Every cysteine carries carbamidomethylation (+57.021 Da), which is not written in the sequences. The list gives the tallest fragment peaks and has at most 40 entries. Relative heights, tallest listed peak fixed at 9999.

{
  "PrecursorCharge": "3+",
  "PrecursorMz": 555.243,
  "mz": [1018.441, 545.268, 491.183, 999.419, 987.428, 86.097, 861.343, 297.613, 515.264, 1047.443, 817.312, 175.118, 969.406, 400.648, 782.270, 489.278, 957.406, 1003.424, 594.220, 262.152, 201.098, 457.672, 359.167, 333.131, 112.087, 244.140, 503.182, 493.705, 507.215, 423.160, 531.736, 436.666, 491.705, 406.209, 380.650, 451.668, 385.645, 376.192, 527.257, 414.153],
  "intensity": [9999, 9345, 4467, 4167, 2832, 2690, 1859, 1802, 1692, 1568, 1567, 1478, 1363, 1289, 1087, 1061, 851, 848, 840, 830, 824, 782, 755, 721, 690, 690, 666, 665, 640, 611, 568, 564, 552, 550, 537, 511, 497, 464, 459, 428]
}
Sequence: THHSAPYMGM(ox)AMASR
Confidence: 30%
Lower-ranked matches: THHSAPYMGMAM(ox)ASR (prob. 20%); THHSAPYM(ox)GMAMASR (prob. 10%); something else (prob. 40%)
Labelled peaks (first sequence): 175.118 [y1], 262.152 [y2], 491.705 [b9++], 244.140 [y2-H2O], 112.087 [imm(R-NH3)]

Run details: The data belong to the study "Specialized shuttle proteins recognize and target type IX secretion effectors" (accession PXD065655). Material from Flavobacterium johnsoniae was analysed. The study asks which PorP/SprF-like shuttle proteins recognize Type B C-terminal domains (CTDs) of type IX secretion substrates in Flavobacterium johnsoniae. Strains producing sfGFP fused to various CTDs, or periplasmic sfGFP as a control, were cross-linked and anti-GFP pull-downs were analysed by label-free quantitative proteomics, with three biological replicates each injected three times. Sample details: strain: CJ1827 (streptomycin-resistant derivative of ATCC 17061); material: cell lysate; medium: Casitone Yeast Extract (CYE); extract: anti-GFP co-immunoprecipitation after DSSO cross-linking. The digest was prepared with trypsin. Mass spectrometer: Q Exactive Plus. Charge deconvolution was applied to those fragments whose charge was readable.